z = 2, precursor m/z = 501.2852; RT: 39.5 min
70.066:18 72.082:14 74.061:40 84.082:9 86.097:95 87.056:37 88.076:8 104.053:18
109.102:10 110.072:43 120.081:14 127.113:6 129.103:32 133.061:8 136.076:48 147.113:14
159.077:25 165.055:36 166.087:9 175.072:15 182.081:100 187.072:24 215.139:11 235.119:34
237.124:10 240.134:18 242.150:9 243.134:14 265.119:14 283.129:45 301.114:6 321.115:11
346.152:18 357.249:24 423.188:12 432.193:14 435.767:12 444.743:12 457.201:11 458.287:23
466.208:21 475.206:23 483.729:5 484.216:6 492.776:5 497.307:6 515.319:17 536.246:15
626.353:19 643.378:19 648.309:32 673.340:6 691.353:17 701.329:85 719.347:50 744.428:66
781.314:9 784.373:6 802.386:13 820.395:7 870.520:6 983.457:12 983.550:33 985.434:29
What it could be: {"GSITQGTPLK": "99%"}
Formula: C43H76N12O15; Calculated monoisotopic mass: 1000.5553 Da; Error: +0.5 ppm; Matched intensity: 27%; Cleavages seen: 5 of 9; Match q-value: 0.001; From protein: Nuclear receptor corepressor 2 (NCOR2, Q9Y618); Residues: 1449-1458; Species: Homo sapiens; Precursor neutral mass: 1000.556 Da
Assigned peaks:
70.066  imm(P)
74.061  imm(T)
84.082  imm(K-NH3)
86.097  imm(L/I)
129.103  y1-H2O+
147.113  y1+
240.134  b3-H2O+
357.249  y3+
492.776  parent-NH3++
497.307  y5-H2O+
515.319  y5+
626.353  y6-NH3+
643.378  y6+
744.428  y7+

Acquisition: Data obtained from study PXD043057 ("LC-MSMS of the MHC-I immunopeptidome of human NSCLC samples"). Taxon: Homo sapiens. The sample: material: lung tumor tissue; clinical group: non-small cell lung carcinoma; extract: MHC class I immunoprecipitation (W6/32), eluted peptides. The peptides went into the measurement without being digested by a protease. The experiment used orbitrap as its mass spectrometer.